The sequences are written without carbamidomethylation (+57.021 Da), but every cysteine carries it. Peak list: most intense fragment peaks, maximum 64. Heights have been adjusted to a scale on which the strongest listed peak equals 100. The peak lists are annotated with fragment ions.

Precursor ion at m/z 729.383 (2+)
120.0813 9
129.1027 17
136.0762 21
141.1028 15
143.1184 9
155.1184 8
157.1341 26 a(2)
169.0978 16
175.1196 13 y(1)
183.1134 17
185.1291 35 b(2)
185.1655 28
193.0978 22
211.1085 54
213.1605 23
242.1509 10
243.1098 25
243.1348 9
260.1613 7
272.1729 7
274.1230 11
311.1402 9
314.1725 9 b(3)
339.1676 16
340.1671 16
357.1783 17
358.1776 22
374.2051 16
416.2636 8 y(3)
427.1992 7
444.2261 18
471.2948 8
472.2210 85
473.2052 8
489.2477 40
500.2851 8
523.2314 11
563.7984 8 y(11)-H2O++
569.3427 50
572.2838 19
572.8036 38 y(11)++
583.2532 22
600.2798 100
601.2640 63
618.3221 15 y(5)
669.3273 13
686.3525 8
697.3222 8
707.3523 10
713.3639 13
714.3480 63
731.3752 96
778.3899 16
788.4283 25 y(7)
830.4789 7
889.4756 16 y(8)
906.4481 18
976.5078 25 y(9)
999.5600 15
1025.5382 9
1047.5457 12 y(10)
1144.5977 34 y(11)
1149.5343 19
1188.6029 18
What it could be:
1) IAEPASTGLSDQLR (prob. 99%)
Modifications: none
Elemental formula: C61H104N18O23
Bonds covered: 9 of 13
Observed mass: 1456.751 Da

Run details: The sample: organism: mouse cecal microbiota; treatment: 100% U-13C glucose labelling; medium: deoxygenated M9 medium with 0.3 g/L sodium thioglycolate; setting: anaerobic incubation. For digestion, trypsin was used. Peptides were fragmented with HCD and the spectra were recorded on Orbitrap Fusion Lumos.